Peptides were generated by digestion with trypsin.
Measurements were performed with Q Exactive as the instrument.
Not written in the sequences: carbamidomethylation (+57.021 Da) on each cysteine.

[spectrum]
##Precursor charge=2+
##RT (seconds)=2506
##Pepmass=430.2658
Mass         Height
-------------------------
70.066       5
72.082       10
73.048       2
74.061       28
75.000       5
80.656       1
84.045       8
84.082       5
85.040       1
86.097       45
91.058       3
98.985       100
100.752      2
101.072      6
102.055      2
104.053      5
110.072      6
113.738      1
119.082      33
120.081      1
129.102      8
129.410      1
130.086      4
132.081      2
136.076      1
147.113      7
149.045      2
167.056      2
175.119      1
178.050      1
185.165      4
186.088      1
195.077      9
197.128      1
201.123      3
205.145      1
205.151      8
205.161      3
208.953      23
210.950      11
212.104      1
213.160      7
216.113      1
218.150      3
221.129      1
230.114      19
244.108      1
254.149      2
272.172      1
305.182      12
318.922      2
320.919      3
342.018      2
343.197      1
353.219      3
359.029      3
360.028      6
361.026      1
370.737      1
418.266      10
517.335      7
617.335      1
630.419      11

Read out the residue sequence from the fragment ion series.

The neutral mass of the precursor (m/z 430.2658, 2+) is 858.517 Da.

y ions, from the C-terminus, starting at water plus a proton (19.018):
y1 147.113: +128.095 = K
y2 218.150: +71.037 = A
y3 305.182: +87.032 = S
y4 418.266: +113.084 = L/I
y5 517.335: +99.069 = V
y6 630.419: +113.084 = L/I
Last y ion to whole peptide (MH+): 229.11 = maybe Q + T; order not shown

b series, read from the N-terminus, starting from a proton (1.007):
b2 230.114: +229.107 = maybe Q + T; order not shown
b3 343.197: +113.083 = L/I

Together the steps give <229.107>LVLSAK, with each open stretch written as its mass. Mass does not tell L from I, so L stands for either.

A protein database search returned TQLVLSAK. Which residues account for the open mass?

229.107 = TQ (calculated 229.106)
Whole peptide: calculated 858.517 Da, measured 858.517.

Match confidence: 99%
Fragment ions:
mz,ion
72.082,Imm-V
74.061,a1
84.045,Imm-Q-NH3
84.082,Imm-K-NH3
86.097,Imm-L/I
101.072,Imm-Q
129.102,y1-H2O
130.086,y1-NH3
147.113,y1
201.123,y2-NH3
212.104,b2-H2O
218.150,y2
230.114,b2
305.182,y3
343.197,b3
370.737,y7-H2O++
418.266,y4
517.335,y5
630.419,y6